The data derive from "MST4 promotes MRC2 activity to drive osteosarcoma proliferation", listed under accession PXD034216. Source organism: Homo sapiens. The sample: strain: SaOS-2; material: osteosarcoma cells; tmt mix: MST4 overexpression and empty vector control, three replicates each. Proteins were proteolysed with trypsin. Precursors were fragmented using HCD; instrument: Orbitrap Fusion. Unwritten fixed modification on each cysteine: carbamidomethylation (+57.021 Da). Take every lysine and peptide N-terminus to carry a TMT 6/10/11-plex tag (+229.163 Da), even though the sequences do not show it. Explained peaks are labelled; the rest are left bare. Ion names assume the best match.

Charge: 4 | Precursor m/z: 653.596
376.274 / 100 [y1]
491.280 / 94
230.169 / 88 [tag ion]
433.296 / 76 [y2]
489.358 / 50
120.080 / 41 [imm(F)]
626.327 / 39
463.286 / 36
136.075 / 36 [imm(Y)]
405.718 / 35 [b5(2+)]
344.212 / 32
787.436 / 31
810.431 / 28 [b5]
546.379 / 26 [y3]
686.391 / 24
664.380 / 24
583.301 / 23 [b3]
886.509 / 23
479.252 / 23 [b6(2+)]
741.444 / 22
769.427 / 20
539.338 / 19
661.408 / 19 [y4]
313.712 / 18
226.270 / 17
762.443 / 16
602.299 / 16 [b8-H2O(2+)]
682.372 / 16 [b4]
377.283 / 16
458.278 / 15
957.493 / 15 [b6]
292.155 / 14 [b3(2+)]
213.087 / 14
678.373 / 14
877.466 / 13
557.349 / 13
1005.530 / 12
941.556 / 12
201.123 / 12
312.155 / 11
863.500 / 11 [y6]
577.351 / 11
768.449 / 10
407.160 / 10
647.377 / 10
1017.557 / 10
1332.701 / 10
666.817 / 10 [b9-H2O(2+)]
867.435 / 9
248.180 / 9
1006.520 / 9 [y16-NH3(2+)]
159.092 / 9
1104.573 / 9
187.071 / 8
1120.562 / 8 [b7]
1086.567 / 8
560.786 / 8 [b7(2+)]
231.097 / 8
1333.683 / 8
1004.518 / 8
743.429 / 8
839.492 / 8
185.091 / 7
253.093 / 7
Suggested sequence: HTDVQFYTEVGEITTDLGK (prob. 0.99)
Modified residues: only the fixed ones; Formula: C111[13C]8H185N25[15N]2O38; Theoretical neutral mass: 2610.3583 Da; Intensity explained: 44%; Bonds covered: 10 of 18; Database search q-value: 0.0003; Protein: FACT complex subunit SPT16 (SUPT16H, Q9Y5B9); Position in protein: 735-753; Neutral mass: 2610.355 Da